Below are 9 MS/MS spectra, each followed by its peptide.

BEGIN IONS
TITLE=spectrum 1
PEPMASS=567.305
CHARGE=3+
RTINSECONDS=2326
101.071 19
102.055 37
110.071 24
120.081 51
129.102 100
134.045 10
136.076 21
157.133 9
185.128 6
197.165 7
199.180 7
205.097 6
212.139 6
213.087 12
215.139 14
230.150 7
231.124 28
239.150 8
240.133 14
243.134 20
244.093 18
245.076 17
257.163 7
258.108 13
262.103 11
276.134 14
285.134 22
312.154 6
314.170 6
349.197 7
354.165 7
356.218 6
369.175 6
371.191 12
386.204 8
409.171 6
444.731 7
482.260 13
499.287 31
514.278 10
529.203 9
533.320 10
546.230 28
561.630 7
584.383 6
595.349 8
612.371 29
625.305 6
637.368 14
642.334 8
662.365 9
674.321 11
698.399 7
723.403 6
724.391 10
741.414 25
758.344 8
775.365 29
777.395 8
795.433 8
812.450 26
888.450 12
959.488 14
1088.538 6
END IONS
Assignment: KQELLEALTKHFQD
Estimated confidence: 0.99
Peak annotations:
134.045,y1
262.103,y2
409.171,y3
546.230,y4
674.321,y5
775.365,y6
888.450,y7
444.731,y7++
959.488,y8
1088.538,y9
257.163,b2
386.204,b3
499.287,b4
612.371,b5
741.414,b6
812.450,b7
244.093,y2-H2O
245.076,y2-NH3
529.203,y4-NH3
758.344,y6-NH3
777.395,y13-H2O++
239.150,b2-H2O
240.133,b2-NH3
120.081,b2-H2O++
369.175,b3-NH3
482.260,b4-NH3
595.349,b5-NH3
723.403,b6-H2O
724.391,b6-NH3
795.433,b7-NH3
637.368,b11-H2O++
561.630,precursor-NH3+++
157.133,int AL-CO
185.128,int AL
212.139,int TK-H2O
215.139,int LT
230.150,int TK
243.134,int EL
258.108,int QE
276.134,int FQ
285.134,int HF
314.170,int LEA
356.218,int ELL
371.191,int QEL
514.278,int TKHF
101.071,imm Q
102.055,imm E
110.071,imm H

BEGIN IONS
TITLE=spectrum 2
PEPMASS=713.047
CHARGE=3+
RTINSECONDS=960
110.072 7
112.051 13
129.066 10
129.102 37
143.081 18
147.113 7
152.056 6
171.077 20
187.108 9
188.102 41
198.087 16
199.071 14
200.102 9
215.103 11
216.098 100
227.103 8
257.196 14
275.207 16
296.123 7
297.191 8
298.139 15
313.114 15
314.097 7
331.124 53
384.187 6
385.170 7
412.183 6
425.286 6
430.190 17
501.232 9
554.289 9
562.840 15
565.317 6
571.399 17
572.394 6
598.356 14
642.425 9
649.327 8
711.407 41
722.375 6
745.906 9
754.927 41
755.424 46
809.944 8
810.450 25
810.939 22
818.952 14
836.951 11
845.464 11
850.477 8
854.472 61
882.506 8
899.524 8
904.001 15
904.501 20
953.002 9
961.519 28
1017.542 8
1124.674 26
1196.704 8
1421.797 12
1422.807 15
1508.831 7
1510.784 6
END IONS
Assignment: NTDVAQSPEAPKQEAPAKKK
Estimated confidence: 0.99
Peak annotations:
147.113,y1
275.207,y2
571.399,y5
642.425,y6
899.524,y8
1124.674,y10
562.840,y10++
598.356,y11++
1421.797,y13
711.407,y13++
1508.831,y14
754.927,y14++
818.952,y15++
854.472,y16++
904.001,y17++
961.519,y18++
216.098,b2
331.124,b3
430.190,b4
501.232,b5
129.102,y1-H2O
257.196,y2-H2O
882.506,y8-NH3
745.906,y14-H2O++
809.944,y15-H2O++
810.450,y15-NH3++
845.464,y16-H2O++
953.002,y18-NH3++
198.087,b2-H2O
199.071,b2-NH3
313.114,b3-H2O
314.097,b3-NH3
412.183,b4-H2O
188.102,a2
187.108,int DV-CO
200.102,int AQ
215.103,int DV
227.103,int PE
297.191,int APK
298.139,int PEA
384.187,int AQSP
385.170,int SPEA
425.286,int PAKK
554.289,int PKQEA
755.424,y14++ 13C
904.501,y17++ 13C
1422.807,y13 13C

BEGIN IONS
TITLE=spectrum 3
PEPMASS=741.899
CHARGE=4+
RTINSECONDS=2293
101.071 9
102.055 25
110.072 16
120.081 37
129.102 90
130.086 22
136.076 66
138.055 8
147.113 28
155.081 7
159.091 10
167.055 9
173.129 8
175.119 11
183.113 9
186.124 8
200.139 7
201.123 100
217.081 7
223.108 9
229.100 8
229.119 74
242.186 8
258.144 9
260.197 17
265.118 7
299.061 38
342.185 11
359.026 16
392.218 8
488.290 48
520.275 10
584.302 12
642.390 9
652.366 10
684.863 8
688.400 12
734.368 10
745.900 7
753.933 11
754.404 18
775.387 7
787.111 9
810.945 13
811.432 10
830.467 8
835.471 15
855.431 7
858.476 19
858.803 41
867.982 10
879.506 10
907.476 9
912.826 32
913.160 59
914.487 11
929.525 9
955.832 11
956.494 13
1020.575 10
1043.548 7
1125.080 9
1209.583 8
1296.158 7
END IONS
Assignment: VEYSEEELKTHISKGTLGKFTVPMLK
Estimated confidence: 0.90
Peak annotations:
147.113,y1
260.197,y2
488.290,y4
688.400,y6
835.471,y7
1020.575,y9
753.933,y14++
929.525,y17++
858.476,y23+++
912.826,y24+++
955.832,y25+++
229.119,b2
858.803,b23+++
129.102,y1-H2O
130.086,y1-NH3
242.186,y2-H2O
201.123,a2
186.124,int KG
217.081,int SE
229.100,int PM
342.185,int PML
102.055,imm E
110.072,imm H
120.081,imm F
136.076,imm Y
913.160,y24+++ 13C

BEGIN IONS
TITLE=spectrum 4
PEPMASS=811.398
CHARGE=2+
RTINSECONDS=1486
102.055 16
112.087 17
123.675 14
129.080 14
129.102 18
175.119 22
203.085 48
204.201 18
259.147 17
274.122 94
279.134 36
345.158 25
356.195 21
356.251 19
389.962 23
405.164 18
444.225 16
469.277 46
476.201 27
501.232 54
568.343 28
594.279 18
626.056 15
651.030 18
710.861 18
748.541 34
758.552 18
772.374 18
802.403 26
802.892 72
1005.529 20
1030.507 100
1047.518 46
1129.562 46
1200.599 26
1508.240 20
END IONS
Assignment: MAAMAVGGAGGSRVSSGR
Estimated confidence: 0.90
Peak annotations:
175.119,y1
203.085,b2
274.122,b3
405.164,b4
476.201,b5
1030.507,y12-NH3
1129.562,y13-NH3
1200.599,y14-NH3
802.892,precursor-NH3++
345.158,int AAMA
112.087,imm R-NH3

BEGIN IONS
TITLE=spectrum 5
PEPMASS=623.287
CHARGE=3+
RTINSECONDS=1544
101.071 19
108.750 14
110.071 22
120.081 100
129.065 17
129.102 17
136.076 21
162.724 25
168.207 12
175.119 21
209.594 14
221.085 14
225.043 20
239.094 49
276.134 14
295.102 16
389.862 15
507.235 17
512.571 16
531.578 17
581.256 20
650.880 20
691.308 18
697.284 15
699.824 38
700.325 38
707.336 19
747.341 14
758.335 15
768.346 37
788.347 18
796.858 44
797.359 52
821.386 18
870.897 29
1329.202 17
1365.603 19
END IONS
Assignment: GAFGHERYENGAFQER
Estimated confidence: 0.90
Peak annotations:
175.119,y1
707.336,y6
821.386,y7
699.824,y11++
768.346,y12++
796.858,y13++
531.578,y13+++
129.065,b2
276.134,b3
581.256,b10++
691.308,y11-NH3++
788.347,y13-NH3++
101.071,a2
110.071,imm H
120.081,imm F
136.076,imm Y
700.325,y11++ 13C
797.359,y13++ 13C

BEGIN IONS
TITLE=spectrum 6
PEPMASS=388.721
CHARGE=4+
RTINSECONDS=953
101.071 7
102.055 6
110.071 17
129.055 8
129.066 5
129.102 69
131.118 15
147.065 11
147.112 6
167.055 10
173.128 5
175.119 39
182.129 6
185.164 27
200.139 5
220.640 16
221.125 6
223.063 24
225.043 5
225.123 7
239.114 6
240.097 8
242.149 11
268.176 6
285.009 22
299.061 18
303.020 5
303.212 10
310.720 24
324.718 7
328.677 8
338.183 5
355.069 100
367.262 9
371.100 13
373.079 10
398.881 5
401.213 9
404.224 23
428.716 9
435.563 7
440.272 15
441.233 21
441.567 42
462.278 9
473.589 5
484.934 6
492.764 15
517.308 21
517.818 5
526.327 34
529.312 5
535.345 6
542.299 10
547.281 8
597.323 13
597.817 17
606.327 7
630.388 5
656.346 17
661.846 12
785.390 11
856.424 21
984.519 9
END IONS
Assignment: VLQQVKAESEHKR
Estimated confidence: 0.99
Peak annotations:
175.119,y1
303.212,y2
440.272,y3
220.640,y3++
656.346,y5
328.677,y5++
785.390,y6
856.424,y7
428.716,y7++
984.519,y8
492.764,y8++
542.299,y9++
606.327,y10++
484.934,y12+++
597.323,y10-H2O++
597.817,y10-NH3++
661.846,y11-NH3++
185.164,a2
101.071,imm Q
102.055,imm E
110.071,imm H

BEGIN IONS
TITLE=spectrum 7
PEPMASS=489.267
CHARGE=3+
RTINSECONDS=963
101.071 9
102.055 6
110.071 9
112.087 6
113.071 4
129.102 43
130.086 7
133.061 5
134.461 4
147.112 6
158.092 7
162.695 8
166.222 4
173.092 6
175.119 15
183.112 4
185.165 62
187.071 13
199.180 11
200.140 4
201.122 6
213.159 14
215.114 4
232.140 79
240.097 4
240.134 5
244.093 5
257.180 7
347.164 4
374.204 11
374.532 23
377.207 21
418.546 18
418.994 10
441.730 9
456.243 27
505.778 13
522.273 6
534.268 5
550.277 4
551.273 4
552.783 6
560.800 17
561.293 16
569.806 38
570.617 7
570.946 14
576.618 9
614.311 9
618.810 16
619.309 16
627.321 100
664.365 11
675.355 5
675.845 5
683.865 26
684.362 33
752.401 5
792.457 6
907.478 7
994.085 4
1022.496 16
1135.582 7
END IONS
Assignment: VLDQKEHRLDGR
Estimated confidence: 0.99
Peak annotations:
175.119,y1
232.140,y2
347.164,y3
377.207,y6++
441.730,y7++
505.778,y8++
569.806,y9++
627.321,y10++
418.546,y10+++
683.865,y11++
213.159,b2
456.243,b4
158.092,y1-NH3
215.114,y2-NH3
560.800,y9-H2O++
561.293,y9-NH3++
618.810,y10-NH3++
675.355,y11-NH3++
185.165,a2
244.093,int DQ
101.071,imm Q
102.055,imm E
110.071,imm H
112.087,imm R-NH3
619.309,y10-NH3++ 13C
684.362,y11++ 13C

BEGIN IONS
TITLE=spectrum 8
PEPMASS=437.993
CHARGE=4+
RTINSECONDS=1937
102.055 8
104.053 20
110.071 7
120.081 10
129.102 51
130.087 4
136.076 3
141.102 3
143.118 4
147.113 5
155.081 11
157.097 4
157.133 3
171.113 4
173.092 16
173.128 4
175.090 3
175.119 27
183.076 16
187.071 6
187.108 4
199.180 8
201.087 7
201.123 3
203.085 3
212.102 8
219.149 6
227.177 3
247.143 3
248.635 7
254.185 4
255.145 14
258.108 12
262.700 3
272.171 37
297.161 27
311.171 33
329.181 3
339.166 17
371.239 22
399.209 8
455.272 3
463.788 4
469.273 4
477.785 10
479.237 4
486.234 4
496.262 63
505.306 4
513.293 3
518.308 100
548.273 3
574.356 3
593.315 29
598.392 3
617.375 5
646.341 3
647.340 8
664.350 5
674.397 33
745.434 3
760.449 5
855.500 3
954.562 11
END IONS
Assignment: KLKLDVGEAMAPPSHR
Estimated confidence: 0.90
Peak annotations:
175.119,y1
399.209,y3
496.262,y4
248.635,y4++
593.315,y5
297.161,y5++
664.350,y6
598.392,b5
954.562,b9
477.785,b9++
479.237,y4-NH3
646.341,y6-H2O
469.273,b9-NH3++
258.108,int GEA
102.055,imm E
104.053,imm M
110.071,imm H

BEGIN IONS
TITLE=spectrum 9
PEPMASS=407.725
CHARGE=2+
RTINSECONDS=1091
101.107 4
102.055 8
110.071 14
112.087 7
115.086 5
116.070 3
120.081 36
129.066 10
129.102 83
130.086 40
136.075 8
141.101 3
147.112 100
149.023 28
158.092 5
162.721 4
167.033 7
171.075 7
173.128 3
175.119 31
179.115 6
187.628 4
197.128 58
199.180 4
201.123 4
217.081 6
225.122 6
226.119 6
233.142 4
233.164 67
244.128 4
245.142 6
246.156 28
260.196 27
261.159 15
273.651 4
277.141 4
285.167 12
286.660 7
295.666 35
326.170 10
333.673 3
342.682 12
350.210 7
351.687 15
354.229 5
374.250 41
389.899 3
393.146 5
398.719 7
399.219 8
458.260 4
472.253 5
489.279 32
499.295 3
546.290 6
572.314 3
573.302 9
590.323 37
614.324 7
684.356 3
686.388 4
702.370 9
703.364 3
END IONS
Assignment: (-17.03)-QITDKAR
Estimated confidence: 0.98
Peak annotations:
175.119,y1
246.156,y2
374.250,y3
489.279,y4
245.142,y4++
590.323,y5
295.666,y5++
225.122,b2
326.170,b3
158.092,y1-NH3
472.253,y4-NH3
572.314,y5-H2O
573.302,y5-NH3
286.660,y5-H2O++
197.128,a2
398.719,precursor-H2O++
458.260,int ITDK
101.107,imm K
112.087,imm R-NH3

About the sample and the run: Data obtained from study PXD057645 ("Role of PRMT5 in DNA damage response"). Sample organism: Homo sapiens. Experimental condition: treatment: untreated. The peptides result from digestion with trypsin. Mass spectrometer Orbitrap Exploris 240, fragmentation HCD.